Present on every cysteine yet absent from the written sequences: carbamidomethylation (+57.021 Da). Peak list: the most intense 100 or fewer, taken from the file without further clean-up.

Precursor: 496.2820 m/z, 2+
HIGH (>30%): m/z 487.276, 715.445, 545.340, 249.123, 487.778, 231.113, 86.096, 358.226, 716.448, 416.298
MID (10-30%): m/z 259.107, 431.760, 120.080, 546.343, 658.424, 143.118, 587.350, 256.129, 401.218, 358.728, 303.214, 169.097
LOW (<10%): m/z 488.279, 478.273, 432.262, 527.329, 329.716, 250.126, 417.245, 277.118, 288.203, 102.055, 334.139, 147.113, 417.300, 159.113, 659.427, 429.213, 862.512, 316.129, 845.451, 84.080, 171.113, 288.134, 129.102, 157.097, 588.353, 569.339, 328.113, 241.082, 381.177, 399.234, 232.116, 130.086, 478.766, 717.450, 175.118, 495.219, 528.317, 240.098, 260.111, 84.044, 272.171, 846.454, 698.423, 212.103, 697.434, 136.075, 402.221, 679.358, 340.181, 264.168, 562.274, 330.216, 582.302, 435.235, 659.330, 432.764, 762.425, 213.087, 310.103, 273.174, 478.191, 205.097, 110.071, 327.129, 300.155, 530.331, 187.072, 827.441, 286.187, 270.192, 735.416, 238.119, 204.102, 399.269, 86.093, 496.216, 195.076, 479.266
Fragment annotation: 147.113: y1; 303.214: y2; 416.298: y3; 545.340: y4; 658.424: y5; 329.716: y5++; 715.445: y6; 358.226: y6++; 862.512: y7; 431.760: y7++; 277.118: b2; 334.139: b3; 845.451: b7; 129.102: y1-H2O; 130.086: y1-NH3; 286.187: y2-NH3; 399.269: y3-NH3; 527.329: y4-H2O; 528.317: y4-NH3; 264.168: y4-H2O++; 697.434: y6-H2O; 698.423: y6-NH3; 259.107: b2-H2O; 316.129: b3-H2O; 429.213: b4-H2O; 827.441: b7-H2O; 102.055: a1; 249.123: a2; 487.276: precursor-H2O++; 143.118: internal-GL-CO; 171.113: internal-GL; 205.097: internal-FG; 270.192: internal-LR; 300.155: internal-GLE; 399.234: internal-ELR; 84.044: imm(E-H2O); 84.080: imm(K-NH3); 86.096: imm(L/I); 120.080: imm(F); 250.126: a2 isotope; 260.111: b2-H2O isotope; 330.216: y5++ isotope; 358.728: y6++ isotope; 417.300: y3 isotope; 432.262: y7++ isotope; 432.764: y7++ 2nd isotope; 487.778: precursor-H2O++ isotope; 488.279: precursor-H2O++ 2nd isotope; 546.343: y4 isotope; 659.427: y5 isotope; 716.448: y6 isotope; 717.450: y6 2nd isotope; 846.454: b7 isotope
Suggested sequence: EFGLELRK
Chance of being right: 0.99
Alternatives: n/a
PTMs: none | Formula: C45H74N12O13 | Intensity explained: 78% | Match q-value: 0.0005 | Observed mass: 990.549 Da | Stretches of unproven order: none

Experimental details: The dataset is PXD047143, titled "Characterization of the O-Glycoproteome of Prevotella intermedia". Sample from Prevotella intermedia ATCC 25611 = DSM 20706. Experimental condition: strain: ATCC 25611. Enzyme: trypsin. Recorded on Orbitrap Fusion Lumos.